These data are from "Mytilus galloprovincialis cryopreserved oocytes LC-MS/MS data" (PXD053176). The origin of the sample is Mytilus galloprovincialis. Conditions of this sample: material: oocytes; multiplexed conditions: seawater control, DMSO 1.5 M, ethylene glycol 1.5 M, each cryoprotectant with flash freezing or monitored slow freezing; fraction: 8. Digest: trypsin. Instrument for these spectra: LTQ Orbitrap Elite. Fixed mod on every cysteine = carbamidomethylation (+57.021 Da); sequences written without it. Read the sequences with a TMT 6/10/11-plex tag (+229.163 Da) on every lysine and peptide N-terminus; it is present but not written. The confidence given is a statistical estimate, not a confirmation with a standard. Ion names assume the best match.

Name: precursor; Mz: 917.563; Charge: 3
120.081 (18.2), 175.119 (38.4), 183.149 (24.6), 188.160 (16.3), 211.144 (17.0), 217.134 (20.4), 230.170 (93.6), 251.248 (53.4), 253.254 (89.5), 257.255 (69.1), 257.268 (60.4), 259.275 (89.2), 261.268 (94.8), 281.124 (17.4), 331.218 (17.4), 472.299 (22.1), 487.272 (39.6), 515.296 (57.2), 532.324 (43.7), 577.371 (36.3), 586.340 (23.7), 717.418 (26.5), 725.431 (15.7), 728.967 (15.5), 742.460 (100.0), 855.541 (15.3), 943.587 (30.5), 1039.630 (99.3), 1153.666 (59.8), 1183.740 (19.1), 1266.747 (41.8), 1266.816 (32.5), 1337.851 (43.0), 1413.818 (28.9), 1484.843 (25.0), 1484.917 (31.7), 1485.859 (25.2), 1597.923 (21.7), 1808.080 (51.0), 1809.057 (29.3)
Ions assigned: 175.119 y1 +R; 532.324 y4 +PFL; 742.460 y6 +PL; 855.541 y7 +I; 1039.630 y9 +PS; 1153.666 y10 +N; 1266.747 y11 +I; 1413.818 y12 +F; 1484.843 y13 +A; 1597.923 y14 +L; 1808.080 y16 +PL; 487.272 b3 +EGA; 586.340 b4 +V; 943.587 b5 +K; 472.299 b5²⁺; 577.371 b7²⁺ +PL; 1266.816 b8 +L; 1337.851 b9 +A; 1484.917 b10 +F; 515.296 y4-NH3; 725.431 y6-NH3; 331.218 a1; 183.149 int. PL-CO; 211.144 int. PL; 120.081 imm F; 230.170 whole tag
Rank 1: EGAVKPLLAFINPSIPLPFLR (confidence 99%)
Chemical formula: C127[13C]8H218N28[15N]2O30
Calculated mass: 2749.6664 Da
Protein: Importin subunit alpha (MGAL_10B051708, A0A8B6E1F6)
Residues: 197-217
Protein's organism: Mytilus galloprovincialis
Residues the ladder does not order: E1-A3, P6-L7, P13-S14, P16-L17, P18-L20